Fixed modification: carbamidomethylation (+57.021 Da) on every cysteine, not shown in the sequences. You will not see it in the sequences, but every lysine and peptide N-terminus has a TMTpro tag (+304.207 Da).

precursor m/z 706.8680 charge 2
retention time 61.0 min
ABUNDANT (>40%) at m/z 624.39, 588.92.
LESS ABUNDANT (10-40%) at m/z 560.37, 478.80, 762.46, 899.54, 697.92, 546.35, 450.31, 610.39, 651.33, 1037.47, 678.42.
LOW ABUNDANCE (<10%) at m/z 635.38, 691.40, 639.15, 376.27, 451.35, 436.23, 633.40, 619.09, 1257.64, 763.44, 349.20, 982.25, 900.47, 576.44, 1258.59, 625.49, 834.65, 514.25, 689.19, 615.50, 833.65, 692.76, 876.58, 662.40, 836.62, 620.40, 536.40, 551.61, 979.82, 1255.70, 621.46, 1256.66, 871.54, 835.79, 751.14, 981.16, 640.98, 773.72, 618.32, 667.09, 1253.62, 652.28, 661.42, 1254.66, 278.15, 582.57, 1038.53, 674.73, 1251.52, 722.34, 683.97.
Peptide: APFAAHGYGAF
Conf.: 99%
Lower-ranked matches: n/a
Mods: only the fixed ones; Calculated mass: 1411.7209 Da; Precursor error: +0.4 ppm; Matched intensity: 66%; Bonds covered: 9 of 10; Organism: Homo sapiens; Peptide ends: one end was not made by the enzyme; Stretches of unproven order: P2-F3
Fragment annotation:
y5 514.25
y6 651.33
y7 722.34
y10 1037.47
b1 376.27
b3 620.40
b4 691.40
b5 762.46
b6 899.54
b6++ 450.31
b7++ 478.80
b8++ 560.37
b9++ 588.92
b10++ 624.39
a6 871.54
precursor-H2O++ 697.92
y6 13C 652.28
b5 13C 763.44
b6 13C 900.47
y10 13C 1038.53

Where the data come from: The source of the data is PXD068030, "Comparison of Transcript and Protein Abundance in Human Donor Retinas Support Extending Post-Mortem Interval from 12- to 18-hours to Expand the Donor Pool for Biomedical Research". The sample originates from Homo sapiens. Sample details: material: retina (macular punch inferior to fovea); mixed in multiplex: post-mortem interval 12 h and 18 h, 7 donors; fraction: high pH fraction 29% acetonitrile. The enzyme used for digestion was trypsin. Acquisition details: instrument Orbitrap Eclipse, fragmentation CID. Low-resolution MS/MS; allow 0.5 m/z on fragment masses.